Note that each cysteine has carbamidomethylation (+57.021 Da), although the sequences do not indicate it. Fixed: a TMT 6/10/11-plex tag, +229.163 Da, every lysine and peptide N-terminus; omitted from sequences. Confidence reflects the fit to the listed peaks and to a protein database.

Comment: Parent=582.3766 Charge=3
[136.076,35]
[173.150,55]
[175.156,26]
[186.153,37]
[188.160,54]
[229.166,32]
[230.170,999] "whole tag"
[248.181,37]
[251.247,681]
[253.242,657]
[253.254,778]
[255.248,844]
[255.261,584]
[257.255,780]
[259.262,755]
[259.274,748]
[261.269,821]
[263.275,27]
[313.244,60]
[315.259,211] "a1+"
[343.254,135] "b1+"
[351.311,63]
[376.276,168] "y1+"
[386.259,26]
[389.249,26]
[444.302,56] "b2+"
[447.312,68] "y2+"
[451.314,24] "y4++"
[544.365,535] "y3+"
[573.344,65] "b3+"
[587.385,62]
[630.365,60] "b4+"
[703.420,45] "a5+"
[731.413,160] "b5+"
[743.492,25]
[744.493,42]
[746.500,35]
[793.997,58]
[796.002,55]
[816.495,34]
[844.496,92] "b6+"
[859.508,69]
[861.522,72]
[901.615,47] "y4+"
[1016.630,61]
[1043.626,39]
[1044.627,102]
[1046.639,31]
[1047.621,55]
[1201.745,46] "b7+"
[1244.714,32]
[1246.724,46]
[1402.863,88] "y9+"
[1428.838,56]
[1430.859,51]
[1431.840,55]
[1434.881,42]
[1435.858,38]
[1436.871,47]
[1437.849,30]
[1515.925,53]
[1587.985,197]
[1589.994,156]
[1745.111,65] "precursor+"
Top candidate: ITEGTLKPAK - 0.99
Modified residues: only the fixed ones
Monoisotopic mass: 1744.1067 Da
Intensity explained: 25%
Protein match: Annexin (MGAL_10B077544, A0A8B6CAA6)
Precursor neutral mass: 1744.108 Da

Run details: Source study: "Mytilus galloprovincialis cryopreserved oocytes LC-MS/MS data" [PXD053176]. The sample originates from Mytilus galloprovincialis. Conditions of this sample: material: oocytes; multiplexed conditions: seawater control, DMSO 1.5 M, ethylene glycol 1.5 M, each cryoprotectant with flash freezing or monitored slow freezing; fraction: 6. The proteins underwent trypsin digestion. Acquired on LTQ Orbitrap Elite.